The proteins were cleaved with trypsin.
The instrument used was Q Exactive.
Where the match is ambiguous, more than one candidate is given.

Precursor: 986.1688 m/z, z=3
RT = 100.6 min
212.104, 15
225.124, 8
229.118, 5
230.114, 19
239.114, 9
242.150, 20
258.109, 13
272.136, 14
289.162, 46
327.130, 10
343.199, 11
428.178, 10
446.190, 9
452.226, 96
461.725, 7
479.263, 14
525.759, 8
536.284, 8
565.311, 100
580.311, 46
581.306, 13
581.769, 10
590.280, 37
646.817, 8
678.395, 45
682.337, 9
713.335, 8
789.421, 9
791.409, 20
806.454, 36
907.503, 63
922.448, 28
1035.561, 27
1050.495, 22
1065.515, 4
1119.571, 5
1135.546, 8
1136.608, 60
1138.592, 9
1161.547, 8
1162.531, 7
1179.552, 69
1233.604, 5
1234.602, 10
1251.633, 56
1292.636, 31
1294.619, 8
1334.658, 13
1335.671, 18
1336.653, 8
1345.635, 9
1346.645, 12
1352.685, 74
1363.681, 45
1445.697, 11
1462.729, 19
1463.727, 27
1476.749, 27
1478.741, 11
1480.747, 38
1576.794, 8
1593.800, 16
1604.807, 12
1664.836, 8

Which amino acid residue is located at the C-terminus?
Arginine, R.

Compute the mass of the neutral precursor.
2955.485 Da = 3 × (m/z − 1.00728).

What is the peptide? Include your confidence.
DLLHTPNMQELALQTDTQTQILYNR [99%]

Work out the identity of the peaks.
y4 = 565.311, y3 = 452.226, y11 = 1352.685, b10 = 1179.552, y7 = 907.503, y9 = 1136.608, y10 = 1251.633, b5 = 580.311, y2 = 289.162, y5 = 678.395, b12 = 1363.681, y12 = 1480.747, b10²⁺ = 590.280, y6 = 806.454, b11 = 1292.636, b8 = 922.448, b13 = 1476.749, y8 = 1035.561, y12-NH3 = 1463.727, b9 = 1050.495, LQ internal = 242.150, b7 = 791.409, QT internal = 230.114, y12-H2O = 1462.729, y11-NH3 = 1335.671, PN internal = 212.104, y2-NH3 = 272.136, b4 = 479.263, QE internal = 258.109, b23²⁺ = 1334.658, b12-NH3 = 1346.645, b14 = 1604.807, parent²⁺ = 1478.741, LQT internal = 343.199, b10-NH3²⁺ = 581.769, y10-NH3 = 1234.602, b12²⁺ = 682.337, QTDT internal = 446.190, HT internal = 239.114, y6-NH3 = 789.421, b11²⁺ = 646.817, y13-NH3 = 1576.794, b10-H2O = 1161.547, b9²⁺ = 525.759, PNMQEL internal = 713.335, b8²⁺ = 461.725, b10-NH3 = 1162.531, b2 = 229.118, y9-NH3 = 1119.571